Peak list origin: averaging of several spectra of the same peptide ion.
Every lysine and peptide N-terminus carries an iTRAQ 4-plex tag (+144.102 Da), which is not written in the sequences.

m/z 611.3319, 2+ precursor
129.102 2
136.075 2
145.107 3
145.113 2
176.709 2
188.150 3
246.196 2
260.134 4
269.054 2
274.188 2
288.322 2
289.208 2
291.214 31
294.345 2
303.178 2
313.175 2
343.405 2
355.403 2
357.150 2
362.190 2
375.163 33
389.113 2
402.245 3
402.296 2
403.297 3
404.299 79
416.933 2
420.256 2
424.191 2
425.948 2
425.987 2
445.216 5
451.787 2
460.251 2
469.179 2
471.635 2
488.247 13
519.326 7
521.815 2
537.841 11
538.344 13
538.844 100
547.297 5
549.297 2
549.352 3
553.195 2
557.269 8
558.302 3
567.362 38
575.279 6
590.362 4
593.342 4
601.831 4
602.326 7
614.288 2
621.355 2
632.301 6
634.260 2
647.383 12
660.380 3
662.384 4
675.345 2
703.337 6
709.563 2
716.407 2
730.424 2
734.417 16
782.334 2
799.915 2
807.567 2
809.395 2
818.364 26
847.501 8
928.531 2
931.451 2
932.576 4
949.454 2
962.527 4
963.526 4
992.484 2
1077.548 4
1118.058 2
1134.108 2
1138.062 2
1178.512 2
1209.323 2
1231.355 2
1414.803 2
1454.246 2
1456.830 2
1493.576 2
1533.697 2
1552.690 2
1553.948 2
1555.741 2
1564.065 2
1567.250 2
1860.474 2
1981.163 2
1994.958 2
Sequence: DDLSGADIK
Estimated confidence: very high, 99%
Calculated mass: 1220.6492 Da | Backbone bonds with an ion: 8 of 8
Assignments: tag ion at 145.107 | b_1 at 260.134 | y_1-NH3 at 274.188 | y_1 at 291.214 | b_2-H2O at 357.150 | b_2 at 375.163 | y_2 at 404.299 | a_3 at 460.251 | b_3 at 488.247 | y_3 at 519.326 | b_4-H2O at 557.269 | b_4 at 575.279 | y_4 at 590.362 | p-H2O^2 at 602.326 | b_5-H2O at 614.288 | b_5 at 632.301 | y_5 at 647.383 | a_6 at 675.345 | b_6 at 703.337 | y_6-H2O at 716.407 | y_6 at 734.417 | b_7 at 818.364 | y_7 at 847.501 | b_8 at 931.451 | y_8 at 962.527 | y_8 iso1 at 963.526

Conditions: Organism: Plasmodium falciparum. Fragmented using HCD.